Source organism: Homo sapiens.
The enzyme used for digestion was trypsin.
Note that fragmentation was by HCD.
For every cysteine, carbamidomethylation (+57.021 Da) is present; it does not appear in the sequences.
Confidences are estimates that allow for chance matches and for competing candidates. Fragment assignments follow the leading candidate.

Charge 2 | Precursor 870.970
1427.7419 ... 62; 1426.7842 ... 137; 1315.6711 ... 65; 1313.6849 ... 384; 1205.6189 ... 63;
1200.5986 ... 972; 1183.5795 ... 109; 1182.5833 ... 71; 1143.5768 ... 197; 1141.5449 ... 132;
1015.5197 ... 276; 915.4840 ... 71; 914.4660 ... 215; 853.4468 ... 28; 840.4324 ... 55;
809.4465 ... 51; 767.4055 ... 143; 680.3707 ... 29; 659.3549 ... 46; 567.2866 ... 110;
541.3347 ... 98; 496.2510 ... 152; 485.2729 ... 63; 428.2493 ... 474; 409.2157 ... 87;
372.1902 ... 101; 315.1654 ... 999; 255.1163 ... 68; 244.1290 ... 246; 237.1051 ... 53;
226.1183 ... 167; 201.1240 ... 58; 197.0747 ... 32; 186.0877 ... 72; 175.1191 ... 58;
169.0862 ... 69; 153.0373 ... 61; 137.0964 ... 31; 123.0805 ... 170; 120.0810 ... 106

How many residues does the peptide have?
Peptide length = 16 residues.

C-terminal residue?
That is arginine (R).

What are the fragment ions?
* 120.0810 = imm(F)
* 175.1191 = y(1)
* 186.0877 = int. GQ
* 201.1240 = int. SL
* 226.1183 = b(2)-H2O
* 244.1290 = b(2)
* 315.1654 = b(3)
* 409.2157 = y(3)
* 428.2493 = b(4)
* 496.2510 = y(4)
* 541.3347 = b(5)
* 567.2866 = y(5)
* 680.3707 = y(6)
* 767.4055 = y(7)
* 809.4465 = b(8)-H2O
* 914.4660 = y(8)
* 1015.5197 = y(9)
* 1143.5768 = y(10)
* 1182.5833 = y(11)-H2O
* 1183.5795 = y(11)-NH3
* 1200.5986 = y(11)
* 1313.6849 = y(12)

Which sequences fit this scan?
(carb)-SLALLGQTFSLASSFR
Confidence: very high

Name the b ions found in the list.
b2, b3, b4 and b5.

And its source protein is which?
SURP and G-patch domain-containing protein 2 (SUGP2, Q8IX01), residues 479 to 494.